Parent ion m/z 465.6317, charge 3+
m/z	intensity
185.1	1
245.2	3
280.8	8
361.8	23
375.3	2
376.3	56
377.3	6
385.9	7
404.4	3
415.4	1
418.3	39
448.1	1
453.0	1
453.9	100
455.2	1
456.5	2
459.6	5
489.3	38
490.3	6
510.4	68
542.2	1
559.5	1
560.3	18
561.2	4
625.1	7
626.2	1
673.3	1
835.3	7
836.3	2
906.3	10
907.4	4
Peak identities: 376.3 (y1), 489.3 (y2), 245.2 (y2(2+)), 560.3 (y3), 280.8 (y3(2+)), 673.3 (y4), 385.9 (y5(2+)), 625.1 (b3), 361.8 (b4(2+)), 835.3 (b5), 418.3 (b5(2+)), 906.3 (b6), 453.9 (b6(2+)), 510.4 (b7(2+)), 377.3 (y1 M+1), 490.3 (y2 M+1), 561.2 (y3 M+1), 626.2 (b3 M+1), 836.3 (b5 M+1), 907.4 (b6 M+1)
Shortlist:
1) [TMT6plex]-TFFPLALK[TMT6plex]	very high, 99%
Mods: a TMT 6/10/11-plex tag on the N-terminus and a TMT 6/10/11-plex tag on K8
Calculated mass: 1393.8739 Da
Intensity explained: 95%
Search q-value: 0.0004

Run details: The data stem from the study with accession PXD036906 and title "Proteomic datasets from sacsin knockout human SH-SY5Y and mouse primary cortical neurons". Organism: Mus musculus. Proteins were subjected to digestion with trypsin. The spectra were recorded with CID fragmentation. Fragments were measured at unit resolution, so match them within 0.5 m/z.